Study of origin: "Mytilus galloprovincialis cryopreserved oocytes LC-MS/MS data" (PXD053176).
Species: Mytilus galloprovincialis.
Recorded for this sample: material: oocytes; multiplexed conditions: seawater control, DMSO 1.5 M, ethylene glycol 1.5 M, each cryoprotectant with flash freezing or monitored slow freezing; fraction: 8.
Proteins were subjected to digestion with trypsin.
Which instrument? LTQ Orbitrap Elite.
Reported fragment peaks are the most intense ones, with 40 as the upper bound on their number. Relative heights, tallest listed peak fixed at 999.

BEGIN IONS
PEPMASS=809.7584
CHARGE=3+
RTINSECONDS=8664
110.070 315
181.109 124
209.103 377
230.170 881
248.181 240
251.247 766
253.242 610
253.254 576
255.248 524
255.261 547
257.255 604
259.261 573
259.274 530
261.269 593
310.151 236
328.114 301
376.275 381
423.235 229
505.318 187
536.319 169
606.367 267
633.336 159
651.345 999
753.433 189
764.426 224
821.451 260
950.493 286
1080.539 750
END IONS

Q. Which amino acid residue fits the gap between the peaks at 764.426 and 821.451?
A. That is a gap of 57.025, so it matches glycine (G) (residue mass 57.021).

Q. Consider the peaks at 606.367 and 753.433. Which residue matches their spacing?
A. Difference 147.066, in line with phenylalanine (F) (residue mass 147.068).

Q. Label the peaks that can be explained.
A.
y(1)	376.275
y(2)	505.318
y(3)	606.367
y(4)	753.433
y(7)	1080.539
b(2)	209.103
b(3)	310.151
b(4)	423.235
b(5)	536.319
b(6)	651.345
b(7)	764.426
b(8)	821.451
b(9)	950.493
b(6)-H2O	633.336
a(2)	181.109
internal PDD	328.114
immonium H	110.070
intact tag	230.170

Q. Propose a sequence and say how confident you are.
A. HATIIDIGENAIVPDDFTEK[+229.1629], 99%

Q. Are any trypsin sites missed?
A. It has none.